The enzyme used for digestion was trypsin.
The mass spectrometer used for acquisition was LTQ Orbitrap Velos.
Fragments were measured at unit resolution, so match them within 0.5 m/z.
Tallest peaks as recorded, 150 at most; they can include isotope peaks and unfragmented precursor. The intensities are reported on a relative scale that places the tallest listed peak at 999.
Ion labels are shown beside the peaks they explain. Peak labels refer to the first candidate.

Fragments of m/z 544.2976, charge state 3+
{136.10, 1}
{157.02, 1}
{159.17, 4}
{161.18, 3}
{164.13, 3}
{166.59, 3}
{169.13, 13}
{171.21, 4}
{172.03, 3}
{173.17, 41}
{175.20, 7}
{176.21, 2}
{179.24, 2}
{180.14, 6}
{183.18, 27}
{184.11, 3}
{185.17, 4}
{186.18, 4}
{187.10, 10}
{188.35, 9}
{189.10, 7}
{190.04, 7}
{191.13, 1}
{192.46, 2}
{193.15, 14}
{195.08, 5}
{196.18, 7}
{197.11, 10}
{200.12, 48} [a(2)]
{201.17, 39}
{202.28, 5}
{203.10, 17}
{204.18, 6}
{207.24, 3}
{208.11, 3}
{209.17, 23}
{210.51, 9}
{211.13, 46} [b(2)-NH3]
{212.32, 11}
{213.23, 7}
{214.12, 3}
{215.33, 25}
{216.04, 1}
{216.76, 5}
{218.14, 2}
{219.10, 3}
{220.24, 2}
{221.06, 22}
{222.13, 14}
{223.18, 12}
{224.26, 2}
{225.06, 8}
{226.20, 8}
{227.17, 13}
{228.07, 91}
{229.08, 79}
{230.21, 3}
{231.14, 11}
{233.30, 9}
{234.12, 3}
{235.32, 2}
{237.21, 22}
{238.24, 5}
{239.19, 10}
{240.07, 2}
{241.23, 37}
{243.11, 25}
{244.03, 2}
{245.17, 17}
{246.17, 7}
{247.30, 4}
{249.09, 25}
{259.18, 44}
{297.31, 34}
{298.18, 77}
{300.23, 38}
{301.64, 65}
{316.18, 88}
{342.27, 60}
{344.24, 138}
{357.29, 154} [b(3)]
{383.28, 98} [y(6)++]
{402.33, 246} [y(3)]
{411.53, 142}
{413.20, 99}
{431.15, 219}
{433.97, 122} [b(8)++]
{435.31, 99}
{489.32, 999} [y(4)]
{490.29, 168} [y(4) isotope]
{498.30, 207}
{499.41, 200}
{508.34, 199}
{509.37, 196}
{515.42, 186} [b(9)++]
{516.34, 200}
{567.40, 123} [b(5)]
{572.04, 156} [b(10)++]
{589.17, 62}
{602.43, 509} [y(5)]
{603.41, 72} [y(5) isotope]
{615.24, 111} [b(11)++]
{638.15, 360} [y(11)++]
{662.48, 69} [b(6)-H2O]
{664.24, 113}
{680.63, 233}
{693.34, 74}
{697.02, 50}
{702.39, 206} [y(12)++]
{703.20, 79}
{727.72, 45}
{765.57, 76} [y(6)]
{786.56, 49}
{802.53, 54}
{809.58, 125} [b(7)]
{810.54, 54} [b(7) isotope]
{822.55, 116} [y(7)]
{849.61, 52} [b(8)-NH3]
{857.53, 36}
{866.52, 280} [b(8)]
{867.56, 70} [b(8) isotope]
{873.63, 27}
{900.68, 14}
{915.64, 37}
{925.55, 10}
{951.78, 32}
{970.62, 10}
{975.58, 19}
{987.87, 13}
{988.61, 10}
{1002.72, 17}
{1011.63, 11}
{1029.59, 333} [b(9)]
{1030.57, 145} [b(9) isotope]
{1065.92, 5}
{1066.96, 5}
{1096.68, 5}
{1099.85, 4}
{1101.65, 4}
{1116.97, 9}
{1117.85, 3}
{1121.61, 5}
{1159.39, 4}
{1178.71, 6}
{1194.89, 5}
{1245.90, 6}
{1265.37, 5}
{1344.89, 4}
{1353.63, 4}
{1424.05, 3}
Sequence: NLEPILEGYISNLR
Chance of being right: 0.99
Competing matches: n/a
PTMs: none | Monoisotopic mass: 1629.8726 Da | Precursor error: -1.0 ppm | Explained intensity: 55% | Neutral mass: 1629.871 Da | Order not fixed by the main ion series: N1-L2, P4-I5, L6-E7, N12-R14